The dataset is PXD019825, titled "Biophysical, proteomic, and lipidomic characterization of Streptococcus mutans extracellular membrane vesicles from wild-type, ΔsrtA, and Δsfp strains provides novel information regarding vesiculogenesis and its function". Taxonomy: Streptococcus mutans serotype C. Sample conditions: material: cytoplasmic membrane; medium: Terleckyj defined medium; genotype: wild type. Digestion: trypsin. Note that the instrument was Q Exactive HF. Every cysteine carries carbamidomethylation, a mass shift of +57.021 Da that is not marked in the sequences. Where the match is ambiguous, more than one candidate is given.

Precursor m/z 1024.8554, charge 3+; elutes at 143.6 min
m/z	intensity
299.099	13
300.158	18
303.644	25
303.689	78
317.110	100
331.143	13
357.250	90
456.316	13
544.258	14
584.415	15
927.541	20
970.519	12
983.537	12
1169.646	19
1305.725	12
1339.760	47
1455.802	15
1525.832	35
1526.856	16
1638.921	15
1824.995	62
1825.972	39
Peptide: SNDFGAGGVCVAIGELADGLEIDLDKVPLK [0.90]
Mods: only the fixed ones; Chemical formula: C134H218N34O46S; Calculated mass: 3071.5485 Da; Matched intensity: 62%; Bond coverage: 9 of 29; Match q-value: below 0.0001; Stretches of unproven order: S1-D3, F4-I13, G14-E15, A17-D18, G19-I22, D23-D25, P28-K30
Ions assigned:
- 299.099: b(3)-H2O
- 317.110: b(3)
- 331.143: int(CVA)
- 357.250: y(3)
- 456.316: y(4)
- 584.415: y(5)
- 927.541: y(8)
- 1339.760: y(12)
- 1525.832: y(14)
- 1638.921: y(15)
- 1824.995: y(17)